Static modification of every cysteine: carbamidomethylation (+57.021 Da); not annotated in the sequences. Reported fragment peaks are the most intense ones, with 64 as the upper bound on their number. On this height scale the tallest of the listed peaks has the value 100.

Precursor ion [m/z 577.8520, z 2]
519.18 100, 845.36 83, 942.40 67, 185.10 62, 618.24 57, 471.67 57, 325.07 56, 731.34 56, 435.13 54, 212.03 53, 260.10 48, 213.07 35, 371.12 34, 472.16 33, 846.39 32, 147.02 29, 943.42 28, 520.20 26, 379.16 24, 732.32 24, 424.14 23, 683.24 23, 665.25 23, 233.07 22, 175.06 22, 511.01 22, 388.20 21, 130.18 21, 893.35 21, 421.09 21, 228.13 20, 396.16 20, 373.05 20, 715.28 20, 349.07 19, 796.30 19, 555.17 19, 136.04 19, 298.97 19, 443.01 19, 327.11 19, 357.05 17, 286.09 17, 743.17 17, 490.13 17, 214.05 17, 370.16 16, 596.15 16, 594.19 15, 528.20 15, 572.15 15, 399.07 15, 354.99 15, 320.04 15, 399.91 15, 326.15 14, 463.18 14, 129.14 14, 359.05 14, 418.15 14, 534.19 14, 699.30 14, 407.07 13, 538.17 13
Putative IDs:
1) VLPNLVMQLK [almost certain, 99%]
Chemical formula: C53H95N13O13S
Theoretical neutral mass: 1153.6893 Da
Bonds covered: 9 of 9
Source protein: CHAD domain containing protein (Tery_4897, Q10VA3)
Taxon: Trichodesmium erythraeum
Explained peaks:
* 147.02 = y1
* 260.10 = y2
* 388.20 = y3
* 519.18 = y4
* 618.24 = y5
* 731.34 = y6
* 845.36 = y7
* 942.40 = y8
* 471.67 = y8++
* 528.20 = y9++
* 424.14 = b4
* 370.16 = y3-H2O
* 371.12 = y3-NH3
* 407.07 = b4-NH3
* 185.10 = a2
* 396.16 = a4
* 732.32 = y6 isotope
* 846.39 = y7 isotope
* 943.42 = y8 isotope

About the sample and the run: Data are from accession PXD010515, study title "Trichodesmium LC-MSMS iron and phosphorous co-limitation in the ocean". Sample origin: Trichodesmium erythraeum IMS101. Digested with trypsin. Instrument = Orbitrap Fusion. Fragment m/z values are accurate only to about 0.5.